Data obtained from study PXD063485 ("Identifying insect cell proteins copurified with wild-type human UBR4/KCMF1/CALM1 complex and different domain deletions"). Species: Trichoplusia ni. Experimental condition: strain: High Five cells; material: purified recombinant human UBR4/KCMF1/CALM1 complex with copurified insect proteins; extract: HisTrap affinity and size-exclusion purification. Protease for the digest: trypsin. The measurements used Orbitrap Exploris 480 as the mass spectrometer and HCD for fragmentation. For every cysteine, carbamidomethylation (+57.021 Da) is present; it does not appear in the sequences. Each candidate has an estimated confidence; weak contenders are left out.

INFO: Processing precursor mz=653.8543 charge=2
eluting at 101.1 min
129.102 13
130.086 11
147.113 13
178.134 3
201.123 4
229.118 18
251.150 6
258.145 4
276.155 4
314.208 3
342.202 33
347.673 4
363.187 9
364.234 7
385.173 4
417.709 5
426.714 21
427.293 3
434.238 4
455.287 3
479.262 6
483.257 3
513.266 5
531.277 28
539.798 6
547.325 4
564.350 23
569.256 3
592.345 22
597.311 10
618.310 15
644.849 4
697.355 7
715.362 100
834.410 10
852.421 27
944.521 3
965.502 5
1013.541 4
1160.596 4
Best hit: IDLLHPSPASEK
How sure: 99%
Chemical formula: C58H95N15O19 | Error: +0.9 ppm | Share of listed intensity explained: 97% | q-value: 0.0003 | Precursor neutral mass: 1305.694 Da | Residues whose order the peaks leave open: P8-A9
Peak identities: 129.102: y1-H2O; 130.086: y1-NH3; 147.113: y1; 201.123: a2; 229.118: b2; 251.150: internal LH; 258.145: y2-H2O; 276.155: y2; 314.208: a3; 342.202: b3; 363.187: y3; 364.234: internal LLH; 385.173: internal PASE; 417.709: y8-H2O^2; 426.714: y8^2; 427.293: a4; 455.287: b4; 479.262: internal DLLH; 483.257: y9^2; 513.266: y5-H2O; 531.277: y5; 539.798: y10^2; 564.350: a5; 569.256: internal PSPASE; 592.345: b5; 597.311: y11^2; 618.310: y6; 644.849: precursor-H2O^2; 697.355: y7-H2O; 715.362: y7; 834.410: y8-H2O; 852.421: y8; 944.521: b9; 965.502: y9; 1013.541: b10-H2O; 1160.596: b11